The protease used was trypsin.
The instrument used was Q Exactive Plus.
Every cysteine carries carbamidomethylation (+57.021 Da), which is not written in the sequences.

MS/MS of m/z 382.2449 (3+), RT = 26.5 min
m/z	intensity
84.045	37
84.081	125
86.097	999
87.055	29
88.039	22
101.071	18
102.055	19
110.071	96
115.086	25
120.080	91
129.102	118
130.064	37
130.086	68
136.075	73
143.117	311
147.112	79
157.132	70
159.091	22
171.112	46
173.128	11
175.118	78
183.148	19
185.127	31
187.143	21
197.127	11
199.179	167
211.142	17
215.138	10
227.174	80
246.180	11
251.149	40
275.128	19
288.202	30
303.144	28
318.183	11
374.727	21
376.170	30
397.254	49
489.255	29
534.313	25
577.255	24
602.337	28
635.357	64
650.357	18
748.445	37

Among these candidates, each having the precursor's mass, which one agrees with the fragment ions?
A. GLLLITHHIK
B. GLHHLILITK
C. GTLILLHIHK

Answer: A
How many b and y ions does each candidate match? 8 for A, 2 for B and 3 for C.

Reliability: 99%
Ions assigned:
L/I immonium	86.097
a2	143.117
int LL-CO	199.179
K-NH3 immonium	84.081
y1-H2O	129.102
H immonium	110.071
int LL	227.174
y1	147.112
y1-NH3	130.086
y5	635.357
y3	397.254
b2	171.112
int HI	251.149
y6	748.445
int THH	376.170
int ITHH	489.255
y4	534.313
y6++	374.727
int IT-CO	187.143
int IT-H2O	197.127
y5++	318.183
int IT	215.138